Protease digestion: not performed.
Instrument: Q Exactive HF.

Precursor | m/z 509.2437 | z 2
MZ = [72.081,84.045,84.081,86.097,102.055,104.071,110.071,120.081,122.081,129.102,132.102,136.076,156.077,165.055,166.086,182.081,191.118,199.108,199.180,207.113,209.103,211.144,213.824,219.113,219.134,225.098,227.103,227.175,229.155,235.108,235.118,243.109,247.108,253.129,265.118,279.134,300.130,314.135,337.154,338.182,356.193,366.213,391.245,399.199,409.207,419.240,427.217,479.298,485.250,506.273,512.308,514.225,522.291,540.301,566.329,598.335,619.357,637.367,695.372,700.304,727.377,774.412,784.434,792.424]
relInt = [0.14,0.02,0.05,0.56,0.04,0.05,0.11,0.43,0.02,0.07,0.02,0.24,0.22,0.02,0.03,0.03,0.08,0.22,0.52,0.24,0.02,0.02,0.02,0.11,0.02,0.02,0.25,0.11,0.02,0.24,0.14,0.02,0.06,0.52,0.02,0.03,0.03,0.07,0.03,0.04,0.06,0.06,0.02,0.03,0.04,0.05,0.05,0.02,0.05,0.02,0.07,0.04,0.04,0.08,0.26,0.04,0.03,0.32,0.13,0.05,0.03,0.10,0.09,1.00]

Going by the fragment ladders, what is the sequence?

The neutral mass of the precursor (m/z 509.2437, 2+) is 1016.473 Da.

With water plus a proton (19.018) as the starting point, the y ladder from the C-terminus reads:
y1 156.077: +137.059 = H
y2 243.109: +87.032 = S
y3 300.130: +57.021 = G
y4 399.199: +99.069 = V
y5 514.225: +115.026 = D
y6 700.304: +186.079 = W
Last y -> MH+ (whole peptide): 317.18 = a gap, not read here

Reading, N- to C-terminus: {317.18}WDVGSH (unresolved stretches are given as masses).

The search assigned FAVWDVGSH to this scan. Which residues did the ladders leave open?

The gap of 317.18 is FAV, calculated 317.174.
The peptide's calculated mass is 1016.472 Da.

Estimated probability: 0.99
Annotated peaks:
| m/z | ion |
|---|---|
| 120.081 | immonium F |
| 156.077 | y1 |
| 72.081 | immonium V |
| 219.113 | b2 |
| 110.071 | immonium H |
| 191.118 | a2 |
| 700.304 | y6 |
| 514.225 | y5 |
| 399.199 | y4 |
| 300.130 | y3 |
| 243.109 | y2 |
| 225.098 | y2-18 |